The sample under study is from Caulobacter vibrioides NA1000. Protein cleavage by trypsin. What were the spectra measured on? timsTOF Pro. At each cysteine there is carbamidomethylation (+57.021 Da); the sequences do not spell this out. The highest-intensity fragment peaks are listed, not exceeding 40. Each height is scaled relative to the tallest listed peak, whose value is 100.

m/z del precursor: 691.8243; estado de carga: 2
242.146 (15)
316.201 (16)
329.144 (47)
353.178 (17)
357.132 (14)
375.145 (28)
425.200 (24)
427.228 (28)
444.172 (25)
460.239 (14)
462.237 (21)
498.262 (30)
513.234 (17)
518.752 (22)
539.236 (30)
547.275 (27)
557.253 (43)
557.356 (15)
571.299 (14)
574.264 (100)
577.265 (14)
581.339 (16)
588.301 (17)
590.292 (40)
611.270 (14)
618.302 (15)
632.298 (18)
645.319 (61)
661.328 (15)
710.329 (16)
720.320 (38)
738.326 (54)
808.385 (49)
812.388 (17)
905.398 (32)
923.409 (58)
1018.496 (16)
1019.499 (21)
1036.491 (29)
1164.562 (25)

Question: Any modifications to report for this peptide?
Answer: Nope.

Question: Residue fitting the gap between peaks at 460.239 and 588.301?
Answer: A gap of 128.062 fits glutamine (Q), residue mass 128.059.

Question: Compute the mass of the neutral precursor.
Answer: The value is 1381.634 Da, the product of (m/z − 1.00728) and 2.

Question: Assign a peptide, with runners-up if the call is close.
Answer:
#1 TSADSLYGQLQAE (confidence 0.99)

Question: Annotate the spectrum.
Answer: 329.144 (y_3-18) | 375.145 (b_4) | 427.228 (int(GQLQ)) | 444.172 (b_5-18) | 460.239 (y_4) | 462.237 (int(LYGQ)) | 557.253 (b_6-18) | 588.301 (y_5) | 645.319 (y_6) | 720.320 (b_7-18) | 738.326 (b_7) | 808.385 (y_7) | 905.398 (b_9-18) | 923.409 (b_9) | 1018.496 (b_10-18) | 1036.491 (b_10) | 1164.562 (b_11)

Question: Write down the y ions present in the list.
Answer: y4, y5, y6 and y7.

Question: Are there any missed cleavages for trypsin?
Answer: None present.

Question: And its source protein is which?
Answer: Vitamin B12 receptor (CCNA_01826, A0A0H3C7I0), residues 371 to 383.